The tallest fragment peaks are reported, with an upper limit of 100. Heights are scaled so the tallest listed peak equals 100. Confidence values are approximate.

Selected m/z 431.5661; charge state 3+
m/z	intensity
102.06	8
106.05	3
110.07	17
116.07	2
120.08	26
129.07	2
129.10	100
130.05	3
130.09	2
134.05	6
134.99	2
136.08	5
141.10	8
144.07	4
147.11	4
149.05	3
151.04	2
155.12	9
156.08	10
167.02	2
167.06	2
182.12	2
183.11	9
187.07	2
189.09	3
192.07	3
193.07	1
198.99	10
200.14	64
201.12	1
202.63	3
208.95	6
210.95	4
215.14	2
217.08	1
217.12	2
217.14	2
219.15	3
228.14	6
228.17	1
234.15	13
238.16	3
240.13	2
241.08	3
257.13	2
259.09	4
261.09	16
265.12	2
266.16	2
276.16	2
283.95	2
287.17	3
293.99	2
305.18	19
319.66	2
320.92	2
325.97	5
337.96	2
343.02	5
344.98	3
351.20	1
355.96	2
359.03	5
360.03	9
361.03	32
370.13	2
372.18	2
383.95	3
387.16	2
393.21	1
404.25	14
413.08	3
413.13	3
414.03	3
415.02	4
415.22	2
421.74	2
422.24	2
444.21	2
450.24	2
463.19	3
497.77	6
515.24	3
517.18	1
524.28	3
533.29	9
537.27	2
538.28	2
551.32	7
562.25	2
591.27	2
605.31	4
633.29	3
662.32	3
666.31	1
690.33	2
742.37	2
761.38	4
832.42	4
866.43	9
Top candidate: NIAKGEEFVAKS
Match confidence: very strong, 99%
Also possible: none close
Theoretical neutral mass: 1291.6772 Da
Share of listed intensity explained: 33%
From protein: Malate dehydrogenase, mitochondrial (LOC103509286, A0A3Q0IXQ7)
Position in protein: 238-249
Species: Diaphorina citri
Precursor neutral mass: 1291.676 Da
Order not shown by the fragments: N1-I2, G5-E7
Ions assigned:
* 102.06 = immonium E
* 106.05 = y1+
* 120.08 = immonium F
* 200.14 = a2+
* 202.63 = y4++
* 217.12 = y2-NH3+
* 228.14 = b2+
* 234.15 = y2+
* 276.16 = y5++
* 287.17 = y3-H2O+
* 305.18 = y3+
* 404.25 = y4+
* 444.21 = internal KGEE
* 463.19 = internal GEEF
* 497.77 = y9++
* 524.28 = y10-H2O++
* 533.29 = y10++
* 551.32 = y5+
* 742.37 = b7+
* 866.43 = y8+

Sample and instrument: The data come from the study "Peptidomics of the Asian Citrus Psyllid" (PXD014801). The sample derives from Diaphorina citri. The peptides were not produced by a protease digestion step. Instrument = Orbitrap Fusion Lumos.